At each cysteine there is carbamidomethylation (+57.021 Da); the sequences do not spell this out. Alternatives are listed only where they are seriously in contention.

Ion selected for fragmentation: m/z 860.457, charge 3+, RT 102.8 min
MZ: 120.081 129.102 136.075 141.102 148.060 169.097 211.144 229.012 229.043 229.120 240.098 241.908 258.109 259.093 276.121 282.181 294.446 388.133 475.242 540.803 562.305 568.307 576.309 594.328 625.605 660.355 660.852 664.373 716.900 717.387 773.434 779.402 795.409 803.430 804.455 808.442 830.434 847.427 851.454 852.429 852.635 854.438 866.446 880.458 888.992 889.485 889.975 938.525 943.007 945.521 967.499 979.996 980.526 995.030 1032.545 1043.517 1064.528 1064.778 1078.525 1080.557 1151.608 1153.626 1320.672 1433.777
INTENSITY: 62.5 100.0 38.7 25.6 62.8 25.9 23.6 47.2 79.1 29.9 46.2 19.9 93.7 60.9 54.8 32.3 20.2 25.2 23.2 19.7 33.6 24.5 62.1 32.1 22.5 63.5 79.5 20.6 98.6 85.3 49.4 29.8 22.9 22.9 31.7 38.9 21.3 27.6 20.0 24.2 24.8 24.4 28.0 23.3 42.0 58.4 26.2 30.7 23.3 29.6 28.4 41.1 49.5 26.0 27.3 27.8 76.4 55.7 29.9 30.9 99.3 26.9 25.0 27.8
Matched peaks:
141.10 b3-H2O^2
148.06 y1
169.10 int(AP)
229.12 int(IN[+0.9840])
258.11 y2-H2O
259.09 y2-NH3
276.12 y2
282.18 b3-NH3
388.13 y3-NH3
475.24 b9-H2O^2
576.31 b11^2
660.36 b13^2
660.85 b13^2 iso1
664.37 b6
716.90 b14^2
773.43 b15^2
779.40 b7
803.43 y7
808.44 b16-NH3^2
851.45 b17-H2O^2
854.44 parent-H2O^3
866.45 b8
880.46 b18-NH3^2
888.99 b18^2
945.52 b19^2
967.50 b9
980.53 b20-NH3^2
1080.56 b10
1151.61 b11
Candidates:
1. KAVDHIN[+0.9840]STIAPALISSGLSVVEQE (confidence 0.95)
PTMs: deamidation on N7
Molecular formula: C112H187N29O40
Explained intensity: 49%
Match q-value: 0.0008

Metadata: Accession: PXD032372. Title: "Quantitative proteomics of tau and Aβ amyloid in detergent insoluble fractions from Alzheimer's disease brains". The sample material stems from Homo sapiens. Sample conditions: material: frontal cortex; clinical group: Alzheimer's disease. Peptides were produced with Lys-N as the protease. Spectra were recorded on Orbitrap Eclipse using HCD fragmentation.